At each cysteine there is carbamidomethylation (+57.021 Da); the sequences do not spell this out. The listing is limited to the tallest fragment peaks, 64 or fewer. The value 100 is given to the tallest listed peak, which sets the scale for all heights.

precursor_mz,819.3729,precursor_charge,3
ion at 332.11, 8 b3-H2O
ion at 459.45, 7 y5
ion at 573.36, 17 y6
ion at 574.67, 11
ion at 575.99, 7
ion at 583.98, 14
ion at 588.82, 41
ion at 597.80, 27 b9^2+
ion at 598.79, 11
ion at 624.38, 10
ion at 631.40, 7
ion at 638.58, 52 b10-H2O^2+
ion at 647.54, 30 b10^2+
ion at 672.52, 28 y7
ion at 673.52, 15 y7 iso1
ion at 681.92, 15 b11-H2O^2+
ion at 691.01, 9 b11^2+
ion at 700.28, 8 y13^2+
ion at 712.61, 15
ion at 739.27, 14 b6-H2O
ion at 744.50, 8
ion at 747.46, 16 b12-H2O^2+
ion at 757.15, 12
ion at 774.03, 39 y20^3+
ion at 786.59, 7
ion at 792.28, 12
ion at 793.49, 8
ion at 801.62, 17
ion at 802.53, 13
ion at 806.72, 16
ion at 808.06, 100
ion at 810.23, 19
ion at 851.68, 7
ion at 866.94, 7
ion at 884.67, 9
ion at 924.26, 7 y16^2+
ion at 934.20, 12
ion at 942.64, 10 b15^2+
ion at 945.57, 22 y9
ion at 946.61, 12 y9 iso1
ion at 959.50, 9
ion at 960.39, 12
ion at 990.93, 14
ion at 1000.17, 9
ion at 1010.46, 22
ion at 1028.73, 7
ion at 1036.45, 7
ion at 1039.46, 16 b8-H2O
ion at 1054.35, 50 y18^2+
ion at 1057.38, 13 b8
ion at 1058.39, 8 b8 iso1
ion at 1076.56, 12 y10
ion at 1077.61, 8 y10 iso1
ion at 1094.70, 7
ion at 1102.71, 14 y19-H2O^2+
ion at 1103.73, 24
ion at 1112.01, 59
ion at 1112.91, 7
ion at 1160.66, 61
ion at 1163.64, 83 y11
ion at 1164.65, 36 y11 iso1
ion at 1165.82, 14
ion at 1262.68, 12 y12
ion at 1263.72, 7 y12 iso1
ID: HPDEMFWNHVSMCIVNGGGIR - high, 99%
Mods: only the fixed ones; Calculated mass: 2455.0984 Da; Precursor mass error: -0.6 ppm; Share of listed intensity explained: 49%; Backbone bonds with an ion: 11 of 20; Taxon: Mus musculus; Precursor neutral mass: 2455.097 Da

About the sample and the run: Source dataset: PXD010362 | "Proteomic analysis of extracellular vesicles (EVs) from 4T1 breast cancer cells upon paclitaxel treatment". The material is from Mus musculus. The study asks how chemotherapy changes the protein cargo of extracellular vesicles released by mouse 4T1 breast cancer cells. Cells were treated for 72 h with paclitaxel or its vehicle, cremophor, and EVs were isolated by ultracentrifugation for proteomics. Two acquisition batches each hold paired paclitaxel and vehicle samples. Experimental condition: strain: 4T1; material: extracellular vesicles; treatment: paclitaxel; time: 72 h; medium: EV-depleted medium with 5% FBS. The data come from LTQ Orbitrap Elite. Fragment m/z values are accurate only to about 0.5.